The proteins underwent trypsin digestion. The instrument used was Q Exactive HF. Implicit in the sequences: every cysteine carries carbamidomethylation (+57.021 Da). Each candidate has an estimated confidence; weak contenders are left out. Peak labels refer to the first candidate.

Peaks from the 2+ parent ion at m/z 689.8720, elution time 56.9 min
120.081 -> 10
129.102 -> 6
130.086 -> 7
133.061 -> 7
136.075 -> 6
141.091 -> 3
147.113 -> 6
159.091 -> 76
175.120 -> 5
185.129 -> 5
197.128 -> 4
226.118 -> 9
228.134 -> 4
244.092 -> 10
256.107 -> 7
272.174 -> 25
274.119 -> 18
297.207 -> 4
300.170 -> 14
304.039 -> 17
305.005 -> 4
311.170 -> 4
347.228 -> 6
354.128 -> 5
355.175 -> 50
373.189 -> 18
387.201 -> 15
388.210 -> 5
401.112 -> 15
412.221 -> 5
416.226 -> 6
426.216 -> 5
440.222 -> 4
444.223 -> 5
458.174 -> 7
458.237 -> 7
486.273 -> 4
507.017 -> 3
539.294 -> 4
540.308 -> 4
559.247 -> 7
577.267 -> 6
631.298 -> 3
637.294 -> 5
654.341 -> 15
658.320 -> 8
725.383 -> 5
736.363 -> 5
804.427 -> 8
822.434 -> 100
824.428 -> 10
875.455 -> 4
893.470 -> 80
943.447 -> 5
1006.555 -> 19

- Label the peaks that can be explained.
  129.102 = y1-H2O; 130.086 = y1-NH3; 136.075 = immonium Y; 147.113 = y1; 159.091 = immonium W; 185.129 = internal-IA; 226.118 = internal-PAG; 256.107 = internal-SW-H2O; 272.174 = internal-WI-CO; 274.119 = internal-SW; 300.170 = internal-WI; 347.228 = y3; 355.175 = b3-H2O; 373.189 = b3; 387.201 = internal-SWI; 458.237 = internal-SWIA; 486.273 = b4; 539.294 = b5-H2O; 654.341 = y6; 725.383 = y7; 804.427 = y8-H2O; 822.434 = y8; 875.455 = y9-H2O; 893.470 = y9; 1006.555 = y10

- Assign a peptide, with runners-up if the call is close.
  VSWIAPAGSYTVK [99%]

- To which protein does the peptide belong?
  H(+)-transporting two-sector ATPase (TGME49_256970, A0A125YNI8), residues 175 to 187.